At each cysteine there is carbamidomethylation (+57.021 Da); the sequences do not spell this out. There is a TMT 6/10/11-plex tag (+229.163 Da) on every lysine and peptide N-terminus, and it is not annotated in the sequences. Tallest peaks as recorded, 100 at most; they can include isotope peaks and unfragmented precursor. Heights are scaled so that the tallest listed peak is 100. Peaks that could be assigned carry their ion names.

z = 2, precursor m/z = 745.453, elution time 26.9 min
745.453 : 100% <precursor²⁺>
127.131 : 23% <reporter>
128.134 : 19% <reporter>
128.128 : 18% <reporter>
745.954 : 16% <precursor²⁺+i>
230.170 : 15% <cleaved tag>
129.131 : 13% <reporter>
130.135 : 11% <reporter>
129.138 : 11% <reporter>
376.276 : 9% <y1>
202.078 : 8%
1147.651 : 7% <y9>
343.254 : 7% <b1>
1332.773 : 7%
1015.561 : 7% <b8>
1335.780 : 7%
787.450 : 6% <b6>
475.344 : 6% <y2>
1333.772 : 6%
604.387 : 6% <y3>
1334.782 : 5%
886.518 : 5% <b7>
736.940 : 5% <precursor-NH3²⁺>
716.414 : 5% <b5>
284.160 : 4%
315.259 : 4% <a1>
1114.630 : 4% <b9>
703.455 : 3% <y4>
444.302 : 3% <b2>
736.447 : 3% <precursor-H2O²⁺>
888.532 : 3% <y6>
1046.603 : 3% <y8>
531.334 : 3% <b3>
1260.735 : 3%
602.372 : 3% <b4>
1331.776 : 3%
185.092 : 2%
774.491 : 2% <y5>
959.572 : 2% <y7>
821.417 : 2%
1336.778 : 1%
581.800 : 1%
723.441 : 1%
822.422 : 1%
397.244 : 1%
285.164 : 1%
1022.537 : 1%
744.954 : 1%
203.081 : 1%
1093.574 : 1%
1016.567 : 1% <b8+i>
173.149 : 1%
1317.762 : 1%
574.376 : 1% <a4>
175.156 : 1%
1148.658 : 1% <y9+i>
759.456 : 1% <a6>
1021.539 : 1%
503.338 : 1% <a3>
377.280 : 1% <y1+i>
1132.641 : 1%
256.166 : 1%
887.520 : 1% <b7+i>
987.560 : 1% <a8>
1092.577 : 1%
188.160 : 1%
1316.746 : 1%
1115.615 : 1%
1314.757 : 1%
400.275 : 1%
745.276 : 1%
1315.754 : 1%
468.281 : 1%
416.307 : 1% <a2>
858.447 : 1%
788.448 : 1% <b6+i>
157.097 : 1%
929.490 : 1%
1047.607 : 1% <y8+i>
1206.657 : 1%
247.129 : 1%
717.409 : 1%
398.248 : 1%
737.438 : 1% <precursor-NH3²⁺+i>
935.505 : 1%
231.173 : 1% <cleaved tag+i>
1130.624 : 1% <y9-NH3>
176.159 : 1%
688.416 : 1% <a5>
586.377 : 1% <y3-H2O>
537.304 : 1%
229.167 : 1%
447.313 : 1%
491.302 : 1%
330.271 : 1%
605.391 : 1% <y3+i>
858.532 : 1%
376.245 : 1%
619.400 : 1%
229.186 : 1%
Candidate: LTSANAVEVK (99%)
Modifications: only the fixed ones
Elemental formula: C60[13C]8H118N14[15N]2O20
Theoretical neutral mass: 1488.8917 Da
Observed mass: 1488.891 Da
Cleavage: one end was not made by the enzyme
Stretches of unproven order: none

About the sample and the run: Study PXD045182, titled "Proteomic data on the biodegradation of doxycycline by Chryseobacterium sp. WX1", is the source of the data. Sample origin: Chryseobacterium sp. P567. The proteins had been digested by trypsin. The fragmentation method was HCD, and the measurements were made on Orbitrap Exploris 480.